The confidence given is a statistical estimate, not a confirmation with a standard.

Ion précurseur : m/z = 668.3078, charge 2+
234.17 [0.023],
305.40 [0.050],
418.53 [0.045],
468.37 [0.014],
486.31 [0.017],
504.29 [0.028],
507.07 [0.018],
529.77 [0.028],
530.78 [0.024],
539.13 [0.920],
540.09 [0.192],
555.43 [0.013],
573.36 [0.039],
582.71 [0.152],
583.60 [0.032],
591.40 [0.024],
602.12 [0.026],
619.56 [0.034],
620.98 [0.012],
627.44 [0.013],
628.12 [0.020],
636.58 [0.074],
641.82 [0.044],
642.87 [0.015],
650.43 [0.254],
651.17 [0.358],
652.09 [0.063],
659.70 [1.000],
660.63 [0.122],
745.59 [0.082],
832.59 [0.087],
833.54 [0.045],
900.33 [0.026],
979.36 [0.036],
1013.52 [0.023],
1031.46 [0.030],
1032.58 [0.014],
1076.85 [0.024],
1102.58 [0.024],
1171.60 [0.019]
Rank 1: N(deam)GSPM(ox)SPTEIASK
Assignment confidence: almost certain
Modifications: deamidation on N1 and oxidation on M5
Chemical formula: C54H90N14O23S
Calculated mass: 1334.6024 Da
Precursor mass error: -1.0 ppm
Matched intensity: 66%
Protein's organism: Arabidopsis thaliana
Measured neutral mass: 1334.601 Da
Order not shown by the fragments: N1-G2, P4-M5, P7-E9, S12-K13
Matched peaks: 234.17 [y2] | 305.40 [y3] | 418.53 [y4] | 486.31 [b5-18] | 504.29 [b5] | 539.13 [y10^2+] | 573.36 [b6-18] | 582.71 [y11^2+] | 591.40 [b6] | 659.70 [parent-18^2+] | 745.59 [y7] | 832.59 [y8] | 833.54 [y8 M+1] | 900.33 [b9-18] | 1013.52 [b10-18] | 1031.46 [b10] | 1032.58 [b10 M+1] | 1076.85 [y10] | 1102.58 [b11] | 1171.60 [b12-18]

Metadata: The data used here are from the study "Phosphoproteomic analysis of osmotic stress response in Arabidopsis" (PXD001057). Origin (species): Arabidopsis thaliana. Conditions of this sample: strain: Columbia-0; genotype: wild type; time: 10 d growth, 5 min treatment; medium: modified Murashige and Skoog liquid medium with 1% sucrose; extract: soluble fraction, phosphopeptides enriched by TiO2; fraction: SCX fraction 6. What were the spectra measured on? LTQ Orbitrap. The fragment scans are low resolution (about ±0.5 m/z).